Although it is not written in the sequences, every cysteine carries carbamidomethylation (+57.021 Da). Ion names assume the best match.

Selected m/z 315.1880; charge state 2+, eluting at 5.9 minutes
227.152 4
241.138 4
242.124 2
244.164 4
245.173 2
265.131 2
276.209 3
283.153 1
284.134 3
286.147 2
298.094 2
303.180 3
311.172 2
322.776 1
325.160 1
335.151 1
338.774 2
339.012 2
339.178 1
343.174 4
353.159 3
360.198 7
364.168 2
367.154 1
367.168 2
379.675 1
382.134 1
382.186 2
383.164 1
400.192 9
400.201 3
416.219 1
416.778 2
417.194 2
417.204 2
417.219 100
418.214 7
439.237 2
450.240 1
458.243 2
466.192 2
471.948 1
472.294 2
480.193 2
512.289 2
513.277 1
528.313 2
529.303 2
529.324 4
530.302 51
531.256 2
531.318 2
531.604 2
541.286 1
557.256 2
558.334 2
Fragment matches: y3 = 303.180 | y4 = 360.198 | y5 = 417.219 | y6 = 530.302 | y3-NH3 = 286.147 | y4-NH3 = 343.174 | y5-NH3 = 400.192 | y6-NH3 = 513.277
Potential peptides:
#1 VLGGAGR (98%)
Mods: none
Formula: C26H48N10O8
Theoretical neutral mass: 628.3657 Da
Precursor mass error: -6.7 ppm
Share of listed intensity explained: 64%
Protein match: Large ribosomal subunit protein uL14 (rplN, Q9A8U3)
Species: Caulobacter vibrioides
Neutral mass: 628.361 Da
Order not fixed by the main ion series: A5-R7

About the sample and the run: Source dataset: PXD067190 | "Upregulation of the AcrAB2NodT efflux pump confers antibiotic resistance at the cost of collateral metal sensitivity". Material from Caulobacter vibrioides was analysed. For digestion, trypsin was used. Spectra were acquired on timsTOF Pro.